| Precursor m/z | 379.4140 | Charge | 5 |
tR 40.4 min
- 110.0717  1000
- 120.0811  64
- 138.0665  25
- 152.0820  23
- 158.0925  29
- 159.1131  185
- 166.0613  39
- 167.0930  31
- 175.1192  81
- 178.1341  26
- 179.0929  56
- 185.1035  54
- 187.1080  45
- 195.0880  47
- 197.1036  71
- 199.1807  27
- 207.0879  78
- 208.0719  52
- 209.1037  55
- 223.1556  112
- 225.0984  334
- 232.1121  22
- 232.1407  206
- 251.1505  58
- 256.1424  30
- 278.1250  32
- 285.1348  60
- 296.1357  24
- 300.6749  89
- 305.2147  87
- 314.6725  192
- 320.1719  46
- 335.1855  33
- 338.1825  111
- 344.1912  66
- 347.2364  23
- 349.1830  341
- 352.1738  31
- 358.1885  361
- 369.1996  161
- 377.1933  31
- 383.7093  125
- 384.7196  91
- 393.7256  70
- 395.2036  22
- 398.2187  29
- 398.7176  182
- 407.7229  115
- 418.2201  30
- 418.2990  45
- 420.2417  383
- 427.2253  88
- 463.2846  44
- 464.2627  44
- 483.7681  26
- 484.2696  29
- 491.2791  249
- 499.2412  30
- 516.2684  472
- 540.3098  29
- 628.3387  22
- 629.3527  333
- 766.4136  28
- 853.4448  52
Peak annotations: y(1)+ +R = 175.1192; y(2)+ +G = 232.1407; y(3)+ +H = 369.1996; y(3)++ = 185.1035; y(4)+ +F = 516.2684; y(5)+ +I = 629.3527; y(6)+ +H = 766.4136; y(6)++ = 383.7093; y(6)+++ = 256.1424; y(7)+ +S = 853.4448; y(7)++ = 427.2253; y(8)++ +L = 483.7681; y(9)++ +L = 540.3098; b(1)+ +[+304.2071]-D = 420.2417; b(2)+ +A = 491.2791; b(3)+ +H = 628.3387; b(3)++ = 314.6725; b(4)++ +S = 358.1885; b(5)++ +V = 407.7229; b(6)++ +L = 464.2627; y(1)-NH3+ = 158.0925; y(3)-NH3+ = 352.1738; y(4)-NH3+ = 499.2412; y(7)-H2O++ = 418.2201; b(4)-H2O++ = 349.1830; b(5)-H2O++ = 398.7176; a(2)+ = 463.2846; internal SV-CO = 159.1131; internal HG-CO = 167.0930; internal SV = 187.1080; internal HG = 195.0880; internal HS-CO = 197.1036; internal HS-H2O = 207.0879; internal AH = 209.1037; internal HI-CO = 223.1556; internal HS = 225.0984; internal HI = 251.1505; internal AHS-H2O = 278.1250; internal FH = 285.1348; internal AHS = 296.1357; internal LSH-H2O = 320.1719; internal LSH = 338.1825; internal AHSV = 395.2036; internal HIF = 398.2187; imm. H = 110.0717; imm. F = 120.0811; tag ion = 305.2147; y(8)++ iso1 = 484.2696
Top hit: [+304.2071]-DAHSVLLSHIFHGR
Conf.: secure, 99%
Not ruled out: n/a
Mods: a TMTpro tag on the N-terminus | Formula: C79[13C]7H134N24[15N]2O22 | Calculated mass: 1892.0342 Da | Error: -0.3 ppm | Share of listed intensity explained: 90% | Backbone bonds with an ion: 13 of 13 | Organism: Homo sapiens | Order taken from the database: none

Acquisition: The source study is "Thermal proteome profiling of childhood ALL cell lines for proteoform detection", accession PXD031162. Sampled organism(s): Homo sapiens. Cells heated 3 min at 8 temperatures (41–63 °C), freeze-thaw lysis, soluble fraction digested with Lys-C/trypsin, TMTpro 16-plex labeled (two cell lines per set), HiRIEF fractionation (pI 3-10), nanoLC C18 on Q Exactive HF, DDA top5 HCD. Conditions of this sample: material: cells; health: childhood B cell precursor acute lymphoblastic leukemia; extract: soluble protein after heat treatment; fraction: 55. Proteolysis was carried out with trypsin. The instrument was Q Exactive HF, and the fragmentation method was HCD.